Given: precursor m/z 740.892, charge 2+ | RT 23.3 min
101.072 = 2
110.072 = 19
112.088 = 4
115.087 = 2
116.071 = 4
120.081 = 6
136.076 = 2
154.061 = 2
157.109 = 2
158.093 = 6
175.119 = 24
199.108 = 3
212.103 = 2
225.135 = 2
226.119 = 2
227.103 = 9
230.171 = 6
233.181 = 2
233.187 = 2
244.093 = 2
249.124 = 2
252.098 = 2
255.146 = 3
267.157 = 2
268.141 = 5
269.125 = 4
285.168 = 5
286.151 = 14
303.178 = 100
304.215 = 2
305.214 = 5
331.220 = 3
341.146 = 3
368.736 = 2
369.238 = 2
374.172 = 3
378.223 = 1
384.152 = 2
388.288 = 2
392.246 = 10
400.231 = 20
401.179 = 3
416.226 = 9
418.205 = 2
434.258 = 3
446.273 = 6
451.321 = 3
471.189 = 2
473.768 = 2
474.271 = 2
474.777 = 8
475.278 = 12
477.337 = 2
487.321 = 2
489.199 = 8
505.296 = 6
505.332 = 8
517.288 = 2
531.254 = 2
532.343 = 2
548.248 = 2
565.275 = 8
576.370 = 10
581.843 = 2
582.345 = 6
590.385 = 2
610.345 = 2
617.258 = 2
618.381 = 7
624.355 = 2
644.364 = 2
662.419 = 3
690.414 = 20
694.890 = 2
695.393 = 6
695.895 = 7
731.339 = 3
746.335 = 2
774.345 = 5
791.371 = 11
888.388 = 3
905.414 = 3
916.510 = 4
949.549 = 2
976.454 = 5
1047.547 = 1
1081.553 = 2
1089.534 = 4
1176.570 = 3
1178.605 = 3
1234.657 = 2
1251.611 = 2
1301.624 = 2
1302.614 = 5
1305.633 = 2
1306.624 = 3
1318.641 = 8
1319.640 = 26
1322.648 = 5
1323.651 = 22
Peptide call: [TMTpro]-SIANPEFDQR
Probability correct: 0.99
Could also be: -
Modifications: a TMTpro tag on the N-terminus
Matched intensity: 53%
Bond coverage: 8 of 9
Peak identities: y1 = 175.119, y2 = 303.178, y3 = 418.205, y4 = 565.275, y6 = 791.371, y7 = 905.414, y8 = 976.454, y9 = 1089.534, b1 = 392.246, b2 = 505.332, b3 = 576.370, b4 = 690.414, b6 = 916.510, b8 = 1178.605, y1-H2O = 157.109, y1-NH3 = 158.093, y2-H2O = 285.168, y2-NH3 = 286.151, y3-NH3 = 401.179, y4-NH3 = 548.248, y6-NH3 = 774.345, y7-NH3 = 888.388, b2-H2O = 487.321, a2 = 477.337, a4 = 662.419, int(PE-CO) = 199.108, int(NP) = 212.103, int(PE) = 227.103, int(DQ) = 244.093, int(NPE) = 341.146, int(PEF) = 374.172, int(PEFD) = 489.199, int(PEFDQ) = 617.258, Q immonium = 101.072, R-NH3 immonium = 112.088, F immonium = 120.081, whole tag = 305.214

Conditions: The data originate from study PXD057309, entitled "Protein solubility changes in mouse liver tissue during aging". The material is from Mus musculus. The sample: run type: fraction series; material: liver; fraction: 22. The protease used was trypsin. Acquisition details: instrument Orbitrap Exploris 480, fragmentation HCD.